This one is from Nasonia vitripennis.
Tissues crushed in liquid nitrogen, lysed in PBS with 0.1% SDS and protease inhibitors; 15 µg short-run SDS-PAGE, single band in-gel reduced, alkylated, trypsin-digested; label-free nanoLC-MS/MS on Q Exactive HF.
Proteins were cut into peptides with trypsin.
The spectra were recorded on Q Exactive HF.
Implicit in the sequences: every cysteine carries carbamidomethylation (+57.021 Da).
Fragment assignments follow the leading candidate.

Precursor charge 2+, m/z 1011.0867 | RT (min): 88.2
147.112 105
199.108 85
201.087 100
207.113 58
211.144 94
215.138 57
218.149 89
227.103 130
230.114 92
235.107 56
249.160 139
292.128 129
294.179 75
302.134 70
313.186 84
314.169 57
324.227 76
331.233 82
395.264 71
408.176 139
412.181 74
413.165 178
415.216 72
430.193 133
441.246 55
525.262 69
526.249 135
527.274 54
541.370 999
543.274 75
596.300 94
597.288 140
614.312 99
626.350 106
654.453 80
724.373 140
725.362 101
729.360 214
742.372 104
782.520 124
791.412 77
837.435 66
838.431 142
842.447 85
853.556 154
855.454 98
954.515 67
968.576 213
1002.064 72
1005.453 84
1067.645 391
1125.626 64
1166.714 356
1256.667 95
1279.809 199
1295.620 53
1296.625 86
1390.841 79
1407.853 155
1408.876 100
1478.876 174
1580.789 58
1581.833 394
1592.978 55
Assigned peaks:
147.112,y1
201.087,int AE
211.144,int IP
218.149,y2
230.114,b2
302.134,int TAE
313.186,int LAQ
314.169,int AEL
324.227,int IPL
331.233,y3
395.264,int AIPL
412.181,b4-H2O
413.165,b4-NH3
415.216,int TAEL
430.193,b4
525.262,b5-H2O
526.249,b5-NH3
541.370,y5
543.274,b5
596.300,b6-H2O
597.288,b6-NH3
614.312,b6
654.453,y6
742.372,b7
782.520,y8
837.435,b8-H2O
838.431,b8-NH3
853.556,y9
855.454,b8
954.515,b9
968.576,y10
1067.645,y11
1166.714,y12
1279.809,y13
1390.841,y14-NH3
1407.853,y14
1478.876,y15
Hits:
* QTAELAQLVVDAGAIPLLAK, 0.99
Chemical formula: C91H157N23O28; Calculated monoisotopic mass: 2020.1568 Da; Precursor error: +1.0 ppm; Share of listed intensity explained: 66%; Backbone bonds with an ion: 15 of 19; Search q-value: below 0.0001; From protein: Sperm-associated antigen 6 (100119191, A0A7M7G823); Location: 197-216; Observed mass: 2020.159 Da; Order not shown by the fragments: Q1-T2, A3-E4, G13-A14, P16-L17